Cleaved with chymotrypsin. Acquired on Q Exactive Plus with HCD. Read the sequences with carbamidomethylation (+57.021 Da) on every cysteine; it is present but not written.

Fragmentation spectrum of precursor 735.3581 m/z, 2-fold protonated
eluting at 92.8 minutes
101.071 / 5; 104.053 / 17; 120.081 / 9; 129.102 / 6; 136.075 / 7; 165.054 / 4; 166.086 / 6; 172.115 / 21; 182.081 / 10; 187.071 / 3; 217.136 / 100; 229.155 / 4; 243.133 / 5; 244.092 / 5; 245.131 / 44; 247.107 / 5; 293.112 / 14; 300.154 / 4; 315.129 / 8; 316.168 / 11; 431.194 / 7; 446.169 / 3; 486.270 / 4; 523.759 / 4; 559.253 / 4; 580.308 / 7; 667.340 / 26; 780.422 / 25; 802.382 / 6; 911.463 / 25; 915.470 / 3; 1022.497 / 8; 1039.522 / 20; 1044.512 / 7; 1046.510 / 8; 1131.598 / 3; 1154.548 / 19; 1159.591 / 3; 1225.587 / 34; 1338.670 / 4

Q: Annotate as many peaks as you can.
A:
* 182.081 = y1 +Y
* 580.308 = y4 +RIE
* 667.340 = y5 +S
* 780.422 = y6 +I
* 911.463 = y7 +M
* 1039.522 = y8 +Q
* 1154.548 = y9 +D
* 1225.587 = y10 +A
* 1338.670 = y11 +L
* 245.131 = b2 +ML
* 316.168 = b3 +A
* 431.194 = b4 +D
* 559.253 = b5 +Q
* 1046.510 = b9
* 523.759 = b9++
* 1159.591 = b10 +I
* 293.112 = y2-H2O
* 1022.497 = y8-NH3
* 217.136 = a2
* 1131.598 = a10
* 187.071 = internal AD
* 243.133 = internal IE
* 244.092 = internal DQ
* 300.154 = internal LAD
* 315.129 = internal ADQ
* 446.169 = internal ADQM
* 486.270 = internal SRIE
* 101.071 = Imm-Q
* 104.053 = Imm-M
* 136.075 = Imm-Y

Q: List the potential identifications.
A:
1. MLADQMISRIEY 0.99

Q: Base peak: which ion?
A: The peak at m/z 217.136 is assigned to a2, which represents the first 2 residues (ML), charge 1+, minus CO.